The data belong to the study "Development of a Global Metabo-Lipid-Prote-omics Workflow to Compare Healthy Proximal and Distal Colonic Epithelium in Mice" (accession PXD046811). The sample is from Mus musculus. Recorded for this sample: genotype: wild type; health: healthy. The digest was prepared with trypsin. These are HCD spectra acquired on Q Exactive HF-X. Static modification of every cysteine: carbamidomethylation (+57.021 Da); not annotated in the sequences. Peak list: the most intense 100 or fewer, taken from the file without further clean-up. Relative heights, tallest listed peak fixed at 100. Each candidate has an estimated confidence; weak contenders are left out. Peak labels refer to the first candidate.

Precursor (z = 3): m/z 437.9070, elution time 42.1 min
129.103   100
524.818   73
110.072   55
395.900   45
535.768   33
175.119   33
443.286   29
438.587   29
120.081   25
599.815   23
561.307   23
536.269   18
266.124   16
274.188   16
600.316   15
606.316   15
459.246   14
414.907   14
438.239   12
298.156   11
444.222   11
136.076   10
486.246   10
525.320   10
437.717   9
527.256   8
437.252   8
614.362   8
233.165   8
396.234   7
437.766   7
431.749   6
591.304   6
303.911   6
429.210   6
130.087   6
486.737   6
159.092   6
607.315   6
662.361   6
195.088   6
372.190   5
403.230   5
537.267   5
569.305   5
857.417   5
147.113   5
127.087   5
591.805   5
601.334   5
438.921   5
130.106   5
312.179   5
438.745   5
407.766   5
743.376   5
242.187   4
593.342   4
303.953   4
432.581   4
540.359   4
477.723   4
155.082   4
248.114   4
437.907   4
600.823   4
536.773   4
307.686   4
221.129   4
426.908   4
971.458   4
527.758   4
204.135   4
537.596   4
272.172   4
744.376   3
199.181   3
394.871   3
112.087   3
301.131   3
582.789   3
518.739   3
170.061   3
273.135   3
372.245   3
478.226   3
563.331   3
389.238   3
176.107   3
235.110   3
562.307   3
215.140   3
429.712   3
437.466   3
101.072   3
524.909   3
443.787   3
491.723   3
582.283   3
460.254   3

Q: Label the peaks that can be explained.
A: 175.119 y1 +R; 312.179 y2 +H; 459.246 y3 +F; 606.316 y4 +F; 743.376 y5 +H; 372.190 y5++; 857.417 y6 +N; 429.210 y6++; 971.458 y7 +N; 535.768 y8++ +V; 599.815 y9++ +K; 242.187 b2 +IK; 569.305 b9++; 477.723 y7-NH3++; 527.256 y8-NH3++; 591.304 y9-NH3++; 437.907 prec+++; 110.072 imm. H; 112.087 imm. R-NH3; 120.081 imm. F; 429.712 y6++ iso1; 478.226 y7-NH3++ iso1; 527.758 y8-NH3++ iso1; 536.269 y8++ iso1; 536.773 y8++ iso2; 591.805 y9-NH3++ iso1; 600.316 y9++ iso1; 600.823 y9++ iso2; 607.315 y4 iso1; 744.376 y5 iso1

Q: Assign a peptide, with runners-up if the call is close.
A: IKVNNHFFHR [0.99]